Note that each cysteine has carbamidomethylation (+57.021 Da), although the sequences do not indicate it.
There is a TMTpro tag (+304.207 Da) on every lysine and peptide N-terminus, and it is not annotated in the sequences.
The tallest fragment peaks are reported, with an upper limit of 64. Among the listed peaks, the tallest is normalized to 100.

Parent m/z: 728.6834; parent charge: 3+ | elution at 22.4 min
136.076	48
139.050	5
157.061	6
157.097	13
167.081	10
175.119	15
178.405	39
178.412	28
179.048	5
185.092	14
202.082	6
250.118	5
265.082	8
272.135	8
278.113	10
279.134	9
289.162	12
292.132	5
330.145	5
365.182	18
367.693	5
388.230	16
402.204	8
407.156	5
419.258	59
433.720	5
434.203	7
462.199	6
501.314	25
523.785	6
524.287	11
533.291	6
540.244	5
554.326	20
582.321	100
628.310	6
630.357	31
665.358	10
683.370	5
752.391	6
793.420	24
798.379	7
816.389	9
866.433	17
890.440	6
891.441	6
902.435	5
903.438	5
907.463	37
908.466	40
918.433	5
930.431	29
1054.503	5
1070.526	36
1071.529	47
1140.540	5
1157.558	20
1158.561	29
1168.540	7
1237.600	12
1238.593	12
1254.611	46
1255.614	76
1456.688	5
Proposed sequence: NYM[Oxidation]SNPSYNYEIVNR
Confidence in the match: 99%
Next best: nothing close
PTMs: oxidation on M3
Chemical formula: C89[13C]7H143N23[15N]2O31S
Cleavages seen: 13 of 14
Protein: Cytoplasmic dynein 1 heavy chain 1 (DYNC1H1, Q14204)
Protein's organism: Homo sapiens
Precursor neutral mass: 2183.028 Da
Order not shown by the fragments: M3-S4
Peak labels: 175.12 y1 | 289.16 y2 | 388.23 y3 | 501.31 y4 | 630.36 y5 | 793.42 y6 | 907.46 y7 | 1070.53 y8 | 1157.56 y9 | 1254.61 y10 | 419.26 b1 | 582.32 b2 | 816.39 b4 | 930.43 b5 | 272.14 y2-17 | 890.44 y7-17 | 1140.54 y9-17 | 665.36 b3-64 | 752.39 b4-64 | 798.38 b4-18 | 866.43 b5-64 | 554.33 a2 | 902.44 a5 | 157.10 internal PS-28 | 167.08 internal PS-18 | 185.09 internal PS | 202.08 internal SN | 250.12 internal YN-28 | 278.11 internal YN | 407.16 internal NYE | 462.20 internal NPSY | 136.08 Y immonium | 891.44 y7-17 isotope | 903.44 a5 isotope | 908.47 y7 isotope | 1071.53 y8 isotope | 1158.56 y9 isotope

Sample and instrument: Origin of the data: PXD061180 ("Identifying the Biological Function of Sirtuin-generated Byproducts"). Taxon: Homo sapiens. Experimental condition: strain: HCT116; material: cell lysate; extract: soluble fraction after 48-58 °C heat gradient; multiplexed treatments: water control, O-acetyl-ADP-ribose, ADP-ribose, nicotinamide, NAD, AMP (1 mM each). Protein digestion was performed with trypsin. Spectra were recorded on Orbitrap Fusion Lumos using HCD fragmentation.